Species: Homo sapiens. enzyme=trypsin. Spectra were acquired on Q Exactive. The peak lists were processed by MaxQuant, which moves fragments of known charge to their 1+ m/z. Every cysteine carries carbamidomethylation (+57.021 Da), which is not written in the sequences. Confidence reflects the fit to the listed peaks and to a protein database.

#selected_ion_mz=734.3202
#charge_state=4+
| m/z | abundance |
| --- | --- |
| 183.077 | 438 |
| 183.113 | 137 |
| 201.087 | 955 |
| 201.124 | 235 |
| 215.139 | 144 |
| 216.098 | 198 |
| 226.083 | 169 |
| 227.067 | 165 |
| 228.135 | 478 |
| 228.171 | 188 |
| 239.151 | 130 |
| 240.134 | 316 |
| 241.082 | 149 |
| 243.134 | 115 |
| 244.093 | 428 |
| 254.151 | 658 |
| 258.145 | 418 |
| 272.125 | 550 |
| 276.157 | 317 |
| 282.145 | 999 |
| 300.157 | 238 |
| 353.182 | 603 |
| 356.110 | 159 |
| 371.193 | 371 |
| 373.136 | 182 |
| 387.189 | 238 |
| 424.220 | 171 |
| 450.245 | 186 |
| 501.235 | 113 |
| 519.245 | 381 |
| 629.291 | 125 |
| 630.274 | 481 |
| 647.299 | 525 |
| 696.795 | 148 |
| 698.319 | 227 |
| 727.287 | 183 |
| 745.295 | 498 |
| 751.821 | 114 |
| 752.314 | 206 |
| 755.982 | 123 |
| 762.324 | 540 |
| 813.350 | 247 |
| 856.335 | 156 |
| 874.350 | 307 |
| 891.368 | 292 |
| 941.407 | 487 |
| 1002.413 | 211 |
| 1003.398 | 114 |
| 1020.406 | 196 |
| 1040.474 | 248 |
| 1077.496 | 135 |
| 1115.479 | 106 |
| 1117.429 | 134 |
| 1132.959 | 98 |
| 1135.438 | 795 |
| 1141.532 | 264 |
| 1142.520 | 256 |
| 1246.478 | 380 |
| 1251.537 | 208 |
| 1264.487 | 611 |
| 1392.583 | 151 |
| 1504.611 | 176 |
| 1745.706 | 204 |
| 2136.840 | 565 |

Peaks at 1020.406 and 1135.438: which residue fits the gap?
The spacing comes out at 115.032. That corresponds to aspartate (D), residue mass 115.027.

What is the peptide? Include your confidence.
EAVAAEVKNEEEDQKEDEEDQNEEK
Match confidence: 0.99

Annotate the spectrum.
{"282.145": "b3-H2O", "201.087": "b2", "1135.438": "y9", "1264.487": "y10", "353.182": "b4-H2O", "2136.840": "y17", "272.125": "internal-AAE", "762.324": "y6", "647.299": "y5", "745.295": "y6-NH3", "630.274": "y5-NH3", "183.077": "b2-H2O", "244.093": "internal-NE", "258.145": "y2-H2O", "519.245": "y4", "1246.478": "y10-H2O", "371.193": "b4", "276.157": "y2", "874.350": "y7-NH3", "891.368": "y7", "300.157": "b3", "387.189": "y3-H2O", "1002.413": "y8-H2O", "752.314": "y12-NH3²⁺", "216.098": "internal-NE-CO", "1020.406": "y8", "228.171": "internal-VK", "373.136": "internal-NEE", "424.220": "b5-H2O", "226.083": "internal-NE-H2O", "1392.583": "y11", "696.795": "y11²⁺", "1117.429": "y9-H2O", "629.291": "y5-H2O", "1003.398": "y8-NH3", "751.821": "y12-H2O²⁺", "501.235": "y4-H2O", "1132.959": "y18²⁺"}